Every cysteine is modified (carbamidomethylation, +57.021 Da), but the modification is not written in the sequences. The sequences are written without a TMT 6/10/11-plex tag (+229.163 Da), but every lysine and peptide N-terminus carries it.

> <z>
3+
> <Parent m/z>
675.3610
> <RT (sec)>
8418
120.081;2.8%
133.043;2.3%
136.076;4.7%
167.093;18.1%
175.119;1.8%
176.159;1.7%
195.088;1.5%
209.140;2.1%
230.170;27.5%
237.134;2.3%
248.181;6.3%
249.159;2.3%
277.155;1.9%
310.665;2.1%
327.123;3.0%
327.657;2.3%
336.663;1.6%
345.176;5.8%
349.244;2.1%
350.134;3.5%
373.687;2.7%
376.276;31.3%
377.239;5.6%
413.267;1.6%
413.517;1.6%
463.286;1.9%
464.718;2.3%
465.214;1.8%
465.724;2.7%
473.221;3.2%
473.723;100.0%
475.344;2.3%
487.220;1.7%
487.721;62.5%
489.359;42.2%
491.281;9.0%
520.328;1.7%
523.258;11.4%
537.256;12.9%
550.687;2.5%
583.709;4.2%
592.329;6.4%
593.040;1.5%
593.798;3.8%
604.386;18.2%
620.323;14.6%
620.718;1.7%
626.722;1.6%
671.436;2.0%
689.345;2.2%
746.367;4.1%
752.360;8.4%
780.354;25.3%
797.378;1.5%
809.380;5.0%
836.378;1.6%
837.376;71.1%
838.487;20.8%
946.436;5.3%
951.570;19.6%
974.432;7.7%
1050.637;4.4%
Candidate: FNECGHVLYADIK, probability 0.99
Mods: only the fixed ones | Chemical formula: C86[13C]8H144N20[15N]2O25S | Monoisotopic mass: 2023.0603 Da | Precursor mass error: +0.4 ppm | Bonds covered: 11 of 12 | Protein match: Heterogeneous nuclear ribonucleoprotein M (HNRNPM, P52272) | Position in protein: 673-685 | Taxon: Homo sapiens
Peak labels: 120.081 = imm. F, 133.043 = imm. C(cam), 136.076 = imm. Y, 167.093 = internal GH-28, 195.088 = internal GH, 209.140 = internal HV-28, 230.170 = cleaved tag, 237.134 = internal HV, 249.159 = internal LY-28, 277.155 = internal LY, 349.244 = a1, 350.134 = internal YAD, 376.276 = y1, 377.239 = b1, 463.286 = a2, 487.721 = b6^2+, 489.359 = y2, 491.281 = b2, 537.256 = b7^2+, 592.329 = a3, 593.798 = b8^2+, 604.386 = y3, 620.323 = b3, 752.360 = a4, 780.354 = b4, 809.380 = a5, 837.376 = b5, 838.487 = y5, 946.436 = a6, 951.570 = y6, 974.432 = b6, 1050.637 = y7

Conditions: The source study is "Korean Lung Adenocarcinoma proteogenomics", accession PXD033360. Organism(s): Homo sapiens. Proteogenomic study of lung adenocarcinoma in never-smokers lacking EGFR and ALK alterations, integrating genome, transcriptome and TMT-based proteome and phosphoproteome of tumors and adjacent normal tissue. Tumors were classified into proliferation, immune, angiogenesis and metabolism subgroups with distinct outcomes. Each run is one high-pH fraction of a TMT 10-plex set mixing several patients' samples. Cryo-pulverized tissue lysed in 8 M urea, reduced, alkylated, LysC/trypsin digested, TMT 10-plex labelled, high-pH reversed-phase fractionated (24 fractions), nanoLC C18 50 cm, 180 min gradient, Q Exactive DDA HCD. Sample conditions: material: lung tissue; clinical group: never-smoker lung adenocarcinoma without EGFR or ALK alteration; extract: tryptic peptides, high-pH reversed-phase fraction, global proteome; fraction: 21. Digestion was done with trypsin. Spectra were recorded on Q Exactive using HCD fragmentation.